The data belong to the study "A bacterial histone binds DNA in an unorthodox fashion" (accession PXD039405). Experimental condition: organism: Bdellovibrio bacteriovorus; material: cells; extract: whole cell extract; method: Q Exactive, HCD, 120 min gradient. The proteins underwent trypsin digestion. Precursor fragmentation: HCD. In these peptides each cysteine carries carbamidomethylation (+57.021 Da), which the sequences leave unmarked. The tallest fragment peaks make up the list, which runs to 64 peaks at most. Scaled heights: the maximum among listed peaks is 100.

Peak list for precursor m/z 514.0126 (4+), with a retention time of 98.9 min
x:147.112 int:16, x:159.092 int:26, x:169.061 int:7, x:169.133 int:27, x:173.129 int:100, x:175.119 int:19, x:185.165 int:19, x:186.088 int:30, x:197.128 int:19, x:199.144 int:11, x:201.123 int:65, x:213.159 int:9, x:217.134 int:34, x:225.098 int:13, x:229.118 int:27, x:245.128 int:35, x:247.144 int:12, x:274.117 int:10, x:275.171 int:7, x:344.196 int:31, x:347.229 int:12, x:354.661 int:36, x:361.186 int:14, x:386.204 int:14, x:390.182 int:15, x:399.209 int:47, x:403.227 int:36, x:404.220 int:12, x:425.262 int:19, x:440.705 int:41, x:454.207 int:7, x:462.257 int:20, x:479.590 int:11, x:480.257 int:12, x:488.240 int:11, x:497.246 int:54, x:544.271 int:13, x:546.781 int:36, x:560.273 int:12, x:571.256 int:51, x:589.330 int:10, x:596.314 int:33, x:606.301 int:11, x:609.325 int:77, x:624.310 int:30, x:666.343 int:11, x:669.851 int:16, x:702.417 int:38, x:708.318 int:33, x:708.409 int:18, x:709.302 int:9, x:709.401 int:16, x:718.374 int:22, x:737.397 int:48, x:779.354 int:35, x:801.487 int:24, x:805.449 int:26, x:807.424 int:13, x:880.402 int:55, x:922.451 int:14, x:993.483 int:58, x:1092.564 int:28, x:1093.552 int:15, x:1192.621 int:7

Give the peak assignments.
175.119 -> y1 | 399.209 -> y3 | 571.256 -> y5 | 708.318 -> y6 | 354.661 -> y6^2 | 779.354 -> y7 | 390.182 -> y7^2 | 880.402 -> y8 | 440.705 -> y8^2 | 993.483 -> y9 | 497.246 -> y9^2 | 1092.564 -> y10 | 546.781 -> y10^2 | 596.314 -> y11^2 | 669.851 -> y12^2 | 718.374 -> y13^2 | 201.123 -> b2 | 386.204 -> b4 | 245.128 -> y2-NH3 | 488.240 -> y9-H2O^2 | 173.129 -> a2 | 185.165 -> int. VL-CO | 186.088 -> int. GQ | 199.144 -> int. VV | 213.159 -> int. VL | 225.098 -> int. HS | 247.144 -> int. FV | 344.196 -> int. PFV

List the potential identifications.
  SLGQMTPFVVLTAHGDHSR | 99%

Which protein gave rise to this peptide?
Response regulator (B9G79_16825, A0A1Z3NCF6, Bdellovibrio bacteriovorus), residues 76 to 94 (other genes whose proteins hold it: 2).

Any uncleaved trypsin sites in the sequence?
None were missed.